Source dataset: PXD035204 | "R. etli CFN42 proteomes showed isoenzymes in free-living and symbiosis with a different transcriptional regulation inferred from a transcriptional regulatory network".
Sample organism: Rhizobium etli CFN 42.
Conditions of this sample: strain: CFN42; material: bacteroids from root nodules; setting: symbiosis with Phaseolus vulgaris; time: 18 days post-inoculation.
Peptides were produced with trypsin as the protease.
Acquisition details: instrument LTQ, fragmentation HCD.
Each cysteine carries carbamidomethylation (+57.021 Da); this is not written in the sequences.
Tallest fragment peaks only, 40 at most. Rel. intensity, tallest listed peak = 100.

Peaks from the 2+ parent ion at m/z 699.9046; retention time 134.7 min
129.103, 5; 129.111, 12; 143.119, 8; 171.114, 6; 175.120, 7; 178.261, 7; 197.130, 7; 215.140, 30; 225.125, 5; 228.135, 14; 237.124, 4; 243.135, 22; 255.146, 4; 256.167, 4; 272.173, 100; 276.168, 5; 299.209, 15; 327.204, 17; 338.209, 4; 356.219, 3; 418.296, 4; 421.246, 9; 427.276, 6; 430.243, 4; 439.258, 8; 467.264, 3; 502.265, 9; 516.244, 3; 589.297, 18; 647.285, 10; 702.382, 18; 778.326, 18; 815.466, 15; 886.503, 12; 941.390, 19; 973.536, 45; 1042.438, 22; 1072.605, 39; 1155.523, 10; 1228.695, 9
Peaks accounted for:
y1+ +R: 175.120
y2+ +T: 276.168
y4+ +PE: 502.265
y5+ +S: 589.297
y6+ +L: 702.382
y7+ +L: 815.466
y8+ +A: 886.503
y9+ +S: 973.536
y10+ +V: 1072.605
y12+ +GV: 1228.695
b2+ +AV: 171.114
b3+ +G: 228.135
b4+ +V: 327.204
a2+: 143.119
a4+: 299.209
int. VGV: 256.167
Matches:
* AVGVVSALLSPETR [99%]
Molecular formula: C61H107N17O20
Precursor error: +4.9 ppm
Share of listed intensity explained: 43%
Bond coverage: 11 of 13
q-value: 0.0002
From protein: Methionine synthase (metH, Q2K667)
Precursor neutral mass: 1397.795 Da
Residues the ladder does not order: A1-V2, P11-E12
Probable co-eluting peptide: ELLTYMMEDPR, 2+, precursor 699.33. Ions: b2+ 243.135, y2+ 272.173, b3+ 356.219, y4+ 516.244, y5+ 647.285, y6+ 778.326, y7+ 941.390, y8+ 1042.438, y9+ 1155.523